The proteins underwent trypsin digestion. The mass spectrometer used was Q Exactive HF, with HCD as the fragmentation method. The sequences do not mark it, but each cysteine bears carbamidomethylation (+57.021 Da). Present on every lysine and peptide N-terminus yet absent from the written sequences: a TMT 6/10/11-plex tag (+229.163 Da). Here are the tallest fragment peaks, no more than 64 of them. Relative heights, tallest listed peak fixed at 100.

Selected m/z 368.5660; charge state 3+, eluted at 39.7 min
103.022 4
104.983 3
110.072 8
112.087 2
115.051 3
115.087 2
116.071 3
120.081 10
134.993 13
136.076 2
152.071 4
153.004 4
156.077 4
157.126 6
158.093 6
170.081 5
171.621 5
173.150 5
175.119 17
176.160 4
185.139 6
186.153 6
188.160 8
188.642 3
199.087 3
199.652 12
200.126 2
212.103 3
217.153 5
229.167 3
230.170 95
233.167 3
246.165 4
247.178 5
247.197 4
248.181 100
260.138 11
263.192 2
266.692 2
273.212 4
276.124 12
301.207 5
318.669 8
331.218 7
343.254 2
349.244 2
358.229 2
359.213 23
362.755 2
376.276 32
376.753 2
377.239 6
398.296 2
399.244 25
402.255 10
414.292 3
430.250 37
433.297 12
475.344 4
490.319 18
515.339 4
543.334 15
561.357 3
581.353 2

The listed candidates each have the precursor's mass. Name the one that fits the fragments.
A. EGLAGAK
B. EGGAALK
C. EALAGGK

Select C (EALAGGK).

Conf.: 0.99
Peak labels: 188.64 (y_1++), 217.15 (y_2++), 230.17 (tag ion), 331.22 (a_1), 359.21 (b_1), 376.28 (y_1), 402.26 (a_2), 430.25 (b_2), 433.30 (y_2), 490.32 (y_3), 515.34 (a_3), 543.33 (b_3), 561.36 (y_4)